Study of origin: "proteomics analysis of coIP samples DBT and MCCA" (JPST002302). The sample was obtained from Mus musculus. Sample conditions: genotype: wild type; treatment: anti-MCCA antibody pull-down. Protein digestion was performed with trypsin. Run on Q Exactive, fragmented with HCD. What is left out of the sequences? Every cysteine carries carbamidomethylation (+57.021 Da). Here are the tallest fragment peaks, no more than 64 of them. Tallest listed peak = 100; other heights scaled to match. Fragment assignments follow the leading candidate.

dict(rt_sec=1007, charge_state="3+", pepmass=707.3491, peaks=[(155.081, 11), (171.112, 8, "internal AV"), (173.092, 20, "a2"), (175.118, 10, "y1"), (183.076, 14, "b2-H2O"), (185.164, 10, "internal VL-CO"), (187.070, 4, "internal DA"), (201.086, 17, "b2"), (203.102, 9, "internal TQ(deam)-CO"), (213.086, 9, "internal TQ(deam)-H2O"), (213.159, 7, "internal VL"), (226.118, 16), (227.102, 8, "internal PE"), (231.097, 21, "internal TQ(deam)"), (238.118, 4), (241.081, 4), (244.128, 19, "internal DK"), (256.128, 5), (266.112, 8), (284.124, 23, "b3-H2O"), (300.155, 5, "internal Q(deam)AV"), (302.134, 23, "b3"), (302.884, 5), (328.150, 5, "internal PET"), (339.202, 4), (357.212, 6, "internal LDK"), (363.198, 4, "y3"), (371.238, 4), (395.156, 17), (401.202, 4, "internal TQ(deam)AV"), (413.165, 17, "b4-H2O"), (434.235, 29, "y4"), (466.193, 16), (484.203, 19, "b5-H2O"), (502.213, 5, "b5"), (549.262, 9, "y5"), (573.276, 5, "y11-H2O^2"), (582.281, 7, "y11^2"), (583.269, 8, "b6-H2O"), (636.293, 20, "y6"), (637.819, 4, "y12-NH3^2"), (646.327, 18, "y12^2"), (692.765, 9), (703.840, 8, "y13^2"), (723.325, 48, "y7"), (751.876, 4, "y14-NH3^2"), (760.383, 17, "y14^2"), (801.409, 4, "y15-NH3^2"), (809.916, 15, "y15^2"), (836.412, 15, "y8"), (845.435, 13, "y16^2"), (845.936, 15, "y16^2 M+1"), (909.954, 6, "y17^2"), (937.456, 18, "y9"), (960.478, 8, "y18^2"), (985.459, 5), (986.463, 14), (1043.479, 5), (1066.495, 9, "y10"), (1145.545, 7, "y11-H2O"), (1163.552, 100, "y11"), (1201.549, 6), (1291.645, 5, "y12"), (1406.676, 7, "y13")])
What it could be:
* EATQ(deam)AVLDKPETLSSDASTR (confident)
Formula: C87H146N24O37; Monoisotopic mass: 2119.0281 Da; Error: -1.2 ppm; Cleavages seen: 17 of 19; Protein match: Very long-chain specific acyl-CoA dehydrogenase, mitochondrial (Acadvl, P50544); Residues: 44-63; Residues whose order the peaks leave open: E1-A2, S18-T19